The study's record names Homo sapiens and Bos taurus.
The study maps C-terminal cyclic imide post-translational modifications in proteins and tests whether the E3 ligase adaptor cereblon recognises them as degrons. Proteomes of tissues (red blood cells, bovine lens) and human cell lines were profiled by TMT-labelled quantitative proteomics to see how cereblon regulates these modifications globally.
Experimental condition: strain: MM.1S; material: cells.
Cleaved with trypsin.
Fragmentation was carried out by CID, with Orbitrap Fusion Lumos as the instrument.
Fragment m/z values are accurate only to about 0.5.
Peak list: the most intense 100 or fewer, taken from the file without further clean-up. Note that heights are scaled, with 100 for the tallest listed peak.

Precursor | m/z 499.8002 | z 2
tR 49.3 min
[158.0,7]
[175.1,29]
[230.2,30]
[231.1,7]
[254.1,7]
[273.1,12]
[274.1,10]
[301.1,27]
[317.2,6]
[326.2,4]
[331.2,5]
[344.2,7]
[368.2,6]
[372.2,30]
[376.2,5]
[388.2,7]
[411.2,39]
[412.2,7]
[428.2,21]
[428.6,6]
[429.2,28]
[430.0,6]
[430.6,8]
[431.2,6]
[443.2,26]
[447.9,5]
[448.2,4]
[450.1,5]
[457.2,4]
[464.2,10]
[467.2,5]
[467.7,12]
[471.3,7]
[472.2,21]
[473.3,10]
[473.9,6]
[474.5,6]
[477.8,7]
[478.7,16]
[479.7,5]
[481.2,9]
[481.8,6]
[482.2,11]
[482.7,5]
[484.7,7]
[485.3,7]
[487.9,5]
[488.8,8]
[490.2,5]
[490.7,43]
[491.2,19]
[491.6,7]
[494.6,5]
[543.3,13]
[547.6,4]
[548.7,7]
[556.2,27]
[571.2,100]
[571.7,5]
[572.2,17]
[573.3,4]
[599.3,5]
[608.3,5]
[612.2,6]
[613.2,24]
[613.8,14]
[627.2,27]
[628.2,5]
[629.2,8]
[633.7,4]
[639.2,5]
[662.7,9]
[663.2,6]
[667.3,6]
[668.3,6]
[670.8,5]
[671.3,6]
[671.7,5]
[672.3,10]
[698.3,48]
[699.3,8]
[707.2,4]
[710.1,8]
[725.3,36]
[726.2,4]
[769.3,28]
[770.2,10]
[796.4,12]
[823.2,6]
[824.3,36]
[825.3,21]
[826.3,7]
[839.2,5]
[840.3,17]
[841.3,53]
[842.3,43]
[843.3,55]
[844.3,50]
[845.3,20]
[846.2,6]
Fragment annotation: 175.1 is y(1) +R; 274.1 is y(2) +V; 331.2 is y(3) +G; 428.2 is y(4) +P; 556.2 is y(6) +GA; 627.2 is y(7) +A; 698.3 is y(8) +A; 301.1 is b(1) +(+229.16)-A; 372.2 is b(2) +A; 443.2 is b(3) +A; 571.2 is b(5) +GA; 668.3 is b(6) +P; 725.3 is b(7) +G; 824.3 is b(8) +V; 158.0 is y(1)-17; 411.2 is y(4)-17; 273.1 is a(1); 344.2 is a(2); 472.2 is a(4); 543.3 is a(5); 796.4 is a(8); 482.2 is b(4)-18 or y(5)-17; 490.7 is p-18^2; 412.2 is y(4)-17 M+1; 628.2 is y(7) M+1; 699.3 is y(8) M+1; 726.2 is b(7) M+1; 825.3 is b(8) M+1
Proposed peptides: {"(+229.16)-AAAGAPGVR": 0.99}
Modified residues: a TMT 6/10/11-plex tag on the N-terminus | Molecular formula: C40[13C]4H76N13[15N]O12 | Monoisotopic mass: 997.5872 Da | Matched intensity: 45% | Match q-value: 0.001 | Protein: RAS protein activator like-3 (RASAL3, Q86YV0) | Protein positions: 319-327 | Taxon: Homo sapiens | Order not shown by the fragments: G4-A5